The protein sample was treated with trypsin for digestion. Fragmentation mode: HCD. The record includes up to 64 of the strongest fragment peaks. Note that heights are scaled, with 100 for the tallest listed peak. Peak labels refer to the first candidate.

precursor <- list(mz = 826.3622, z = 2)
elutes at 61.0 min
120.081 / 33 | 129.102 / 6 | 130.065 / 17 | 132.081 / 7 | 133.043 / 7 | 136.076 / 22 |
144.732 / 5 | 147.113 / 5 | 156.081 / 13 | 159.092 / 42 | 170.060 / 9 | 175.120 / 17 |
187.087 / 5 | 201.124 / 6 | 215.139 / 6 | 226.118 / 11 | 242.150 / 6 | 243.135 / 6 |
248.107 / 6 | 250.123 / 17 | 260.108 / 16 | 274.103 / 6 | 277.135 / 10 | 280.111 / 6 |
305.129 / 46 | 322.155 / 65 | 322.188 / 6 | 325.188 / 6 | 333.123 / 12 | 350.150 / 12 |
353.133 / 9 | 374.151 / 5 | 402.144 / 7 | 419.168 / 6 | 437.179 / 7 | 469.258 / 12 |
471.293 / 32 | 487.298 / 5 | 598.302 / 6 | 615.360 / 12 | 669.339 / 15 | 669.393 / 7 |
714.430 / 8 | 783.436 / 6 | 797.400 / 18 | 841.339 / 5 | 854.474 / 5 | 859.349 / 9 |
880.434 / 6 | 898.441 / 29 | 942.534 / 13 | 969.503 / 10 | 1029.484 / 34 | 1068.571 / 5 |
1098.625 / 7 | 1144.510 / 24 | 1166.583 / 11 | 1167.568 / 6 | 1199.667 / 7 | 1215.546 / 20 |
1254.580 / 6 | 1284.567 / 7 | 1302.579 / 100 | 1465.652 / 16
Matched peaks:
- immonium F, 120.081
- immonium Y, 136.076
- immonium W, 159.092
- y1, 175.120
- int(SAD), 274.103
- a2, 322.155
- y2, 322.188
- b2, 350.150
- b3-H2O, 419.168
- b3, 437.179
- y3, 469.258
- y4, 598.302
- y5, 669.339
- y6, 797.400
- y7-H2O, 880.434
- y7, 898.441
- y8, 1029.484
- y9, 1144.510
- y10, 1215.546
- y11-H2O, 1284.567
- y11, 1302.579
- y12, 1465.652
Candidate sequences:
- WYSADMTQAEFFR - 0.90
Elemental formula: C76H102N18O22S; Error: -2.3 ppm; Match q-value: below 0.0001; Measured neutral mass: 1650.710 Da; Residues whose order the peaks leave open: none